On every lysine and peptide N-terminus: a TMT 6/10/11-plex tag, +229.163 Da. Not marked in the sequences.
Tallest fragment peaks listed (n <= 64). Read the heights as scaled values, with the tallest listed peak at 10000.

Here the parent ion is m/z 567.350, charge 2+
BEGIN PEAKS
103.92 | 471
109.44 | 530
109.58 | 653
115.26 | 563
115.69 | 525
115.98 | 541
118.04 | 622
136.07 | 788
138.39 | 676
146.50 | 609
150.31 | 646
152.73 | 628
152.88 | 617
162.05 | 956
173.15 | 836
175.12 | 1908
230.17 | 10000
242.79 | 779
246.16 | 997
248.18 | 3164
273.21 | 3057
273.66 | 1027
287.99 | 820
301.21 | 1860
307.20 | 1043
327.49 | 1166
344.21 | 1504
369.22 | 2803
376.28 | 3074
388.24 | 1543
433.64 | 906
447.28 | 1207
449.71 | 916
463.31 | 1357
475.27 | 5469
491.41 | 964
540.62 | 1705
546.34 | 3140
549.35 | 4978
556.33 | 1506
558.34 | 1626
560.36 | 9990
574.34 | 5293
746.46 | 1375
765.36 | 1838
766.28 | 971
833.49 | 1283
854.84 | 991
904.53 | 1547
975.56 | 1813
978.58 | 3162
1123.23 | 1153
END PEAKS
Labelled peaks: intact tag = 230.17; a1 = 273.21; b1 = 301.21; y1 = 376.28; b2 = 388.24; a3 = 447.28; y2 = 463.31; b3 = 475.27; a4 = 546.34; b4-H2O = 556.33; precursor-H2O^2 = 558.34; y3 = 560.36; b4 = 574.34; y5 = 746.46; y6 = 833.49
Possible peptides:
- ASSVPSK (almost certain)
Molecular formula: C44[13C]8H90N10[15N]2O15
Calculated mass: 1132.6858 Da
Matched intensity: 53%
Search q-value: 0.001

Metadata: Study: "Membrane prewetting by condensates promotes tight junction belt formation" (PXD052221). Origin (species): Canis lupus familiaris. APEX2 biotin-phenol labelling, SP3 digestion with trypsin, TMT10plex labelling, high-pH fractionation into 6 fractions, nanoLC on Orbitrap Fusion Lumos, data-dependent acquisition. Sample conditions: strain: MDCK-II. Enzymatic digestion was performed using trypsin. MS instrument: Orbitrap Fusion Lumos.